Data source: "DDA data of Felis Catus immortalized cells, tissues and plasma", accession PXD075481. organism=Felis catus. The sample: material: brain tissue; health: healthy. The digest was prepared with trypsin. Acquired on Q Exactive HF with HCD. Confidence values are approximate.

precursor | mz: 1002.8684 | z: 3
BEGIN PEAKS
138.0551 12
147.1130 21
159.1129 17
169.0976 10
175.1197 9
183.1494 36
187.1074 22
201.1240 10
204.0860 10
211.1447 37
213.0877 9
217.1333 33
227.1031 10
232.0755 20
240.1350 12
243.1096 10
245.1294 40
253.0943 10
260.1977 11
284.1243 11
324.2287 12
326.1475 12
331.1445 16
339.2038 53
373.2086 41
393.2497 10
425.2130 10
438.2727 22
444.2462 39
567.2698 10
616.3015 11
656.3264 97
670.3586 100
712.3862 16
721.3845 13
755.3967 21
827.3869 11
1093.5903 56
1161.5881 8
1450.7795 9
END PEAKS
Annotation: 147.1130 is y1 | 373.2086 is y3 | 187.1074 is y3^2+ | 444.2462 is y4 | 656.3264 is y6 | 755.3967 is y7 | 1093.5903 is y10 | 243.1096 is b3 | 326.1475 is b4-H2O | 425.2130 is b5-H2O | 827.3869 is b9-H2O | 284.1243 is internal PDA | 324.2287 is internal LPL | 339.2038 is internal PLQ | 438.2727 is internal PLQV
Suggested sequence: GGQTVDSSLPLLSVSDPFIPLQVPDAPEK - 0.90
Mods: none | Monoisotopic mass: 3005.5597 Da | Mass error: +7.9 ppm | Bonds covered: 7 of 28 | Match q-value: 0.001 | Organism: Felis catus | Residues the ladder does not order: G1-Q3, T4-I19, P20-Q22, P24-D25, P27-E28